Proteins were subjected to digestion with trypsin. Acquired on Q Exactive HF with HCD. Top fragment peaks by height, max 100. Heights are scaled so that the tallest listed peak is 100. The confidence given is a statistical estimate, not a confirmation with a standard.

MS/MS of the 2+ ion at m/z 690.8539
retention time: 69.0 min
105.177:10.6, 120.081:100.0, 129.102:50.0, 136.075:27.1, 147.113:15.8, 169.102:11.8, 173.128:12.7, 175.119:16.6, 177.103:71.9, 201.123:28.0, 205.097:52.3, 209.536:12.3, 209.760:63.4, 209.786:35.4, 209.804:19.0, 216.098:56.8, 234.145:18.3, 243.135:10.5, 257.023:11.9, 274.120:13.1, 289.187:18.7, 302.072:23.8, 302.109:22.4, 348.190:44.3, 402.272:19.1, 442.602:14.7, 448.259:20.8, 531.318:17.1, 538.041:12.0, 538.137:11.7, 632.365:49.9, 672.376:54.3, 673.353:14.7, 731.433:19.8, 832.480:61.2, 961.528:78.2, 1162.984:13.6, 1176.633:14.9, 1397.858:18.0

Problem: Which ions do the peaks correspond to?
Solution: 120.081 (imm(F)), 129.102 (y_1-H2O), 147.113 (y_1), 177.103 (a_2), 201.123 (y_2-NH3), 205.097 (b_2), 216.098 (int SQ), 243.135 (int EL), 274.120 (b_3-H2O), 289.187 (y_3), 402.272 (y_4), 531.318 (y_5), 632.365 (y_6), 731.433 (y_7), 832.480 (y_8), 961.528 (y_9), 1176.633 (y_11)

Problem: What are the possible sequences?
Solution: GFSQETVTELAAK
Est. probability: 0.99

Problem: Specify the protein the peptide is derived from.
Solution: Ornithine carbamoyltransferase (BSQ49_10290, A0A3Q8CA80, Liquorilactobacillus hordei), residues 108 to 120.

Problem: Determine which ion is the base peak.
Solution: What appears at m/z 120.081 is imm(F), namely the immonium ion of phenylalanine.

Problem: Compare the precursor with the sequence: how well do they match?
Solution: Theoretical m/z = 690.8539, thus error = 0.0 ppm.

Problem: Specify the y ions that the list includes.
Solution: y1, y3, y4, y5, y6, y7, y8, y9 and y11.